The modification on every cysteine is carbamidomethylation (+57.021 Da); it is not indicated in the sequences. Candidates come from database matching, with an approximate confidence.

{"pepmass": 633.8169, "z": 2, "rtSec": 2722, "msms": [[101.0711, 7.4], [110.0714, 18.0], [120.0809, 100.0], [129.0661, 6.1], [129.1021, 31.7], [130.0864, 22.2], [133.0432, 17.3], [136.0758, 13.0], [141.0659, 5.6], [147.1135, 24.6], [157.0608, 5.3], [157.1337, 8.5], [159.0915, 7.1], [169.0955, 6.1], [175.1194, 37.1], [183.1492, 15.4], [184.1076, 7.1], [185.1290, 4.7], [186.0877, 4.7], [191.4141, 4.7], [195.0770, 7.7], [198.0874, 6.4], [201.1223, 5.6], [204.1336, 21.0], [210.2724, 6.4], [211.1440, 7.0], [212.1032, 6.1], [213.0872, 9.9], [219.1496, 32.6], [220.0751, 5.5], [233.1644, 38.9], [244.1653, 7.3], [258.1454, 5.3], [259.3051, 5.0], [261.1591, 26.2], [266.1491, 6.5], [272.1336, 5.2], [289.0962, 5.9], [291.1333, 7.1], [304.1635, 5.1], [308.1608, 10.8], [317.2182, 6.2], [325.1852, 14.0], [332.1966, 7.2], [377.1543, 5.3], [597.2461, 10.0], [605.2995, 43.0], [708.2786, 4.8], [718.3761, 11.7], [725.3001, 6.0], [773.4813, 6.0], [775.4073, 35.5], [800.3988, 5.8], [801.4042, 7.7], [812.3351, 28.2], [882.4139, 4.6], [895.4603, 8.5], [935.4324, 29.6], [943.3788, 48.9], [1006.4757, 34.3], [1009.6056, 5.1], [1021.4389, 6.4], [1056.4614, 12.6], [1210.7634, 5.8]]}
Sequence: LFACGIGSTANR (confidence 99%)
Modifications: only the fixed ones
Calculated mass: 1265.6187 Da
Intensity explained: 43%
Bonds covered: 6 of 11
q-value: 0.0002
From protein: Protein mono-ADP-ribosyltransferase PARP4 (PARP4, Q9UKK3)
Organism: Homo sapiens
Neutral mass: 1265.619 Da
Order not fixed by the main ion series: L1-F2, G7-N11
Marked peaks: 120.0809: imm. F, 133.0432: imm. C(cam), 175.1194: y1, 233.1644: a2, 258.1454: int. IGS, 261.1591: b2, 272.1336: y2-NH3, 289.0962: int. ACG, 332.1966: b3, 605.2995: y6, 718.3761: y7, 775.4073: y8, 935.4324: y9, 1006.4757: y10
Probable second peptide in the scan: NPIMSQCFDR [z=2] - 212.1032: b2, 325.1852: b3, 597.2461: y4, 725.3001: y5, 812.3351: y6, 943.3788: y7, 1056.4614: y8

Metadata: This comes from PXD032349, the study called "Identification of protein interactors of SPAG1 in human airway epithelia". The origin of the sample is Homo sapiens. Proteolysis was carried out with trypsin. Instrument = Q Exactive HF; fragmentation = HCD.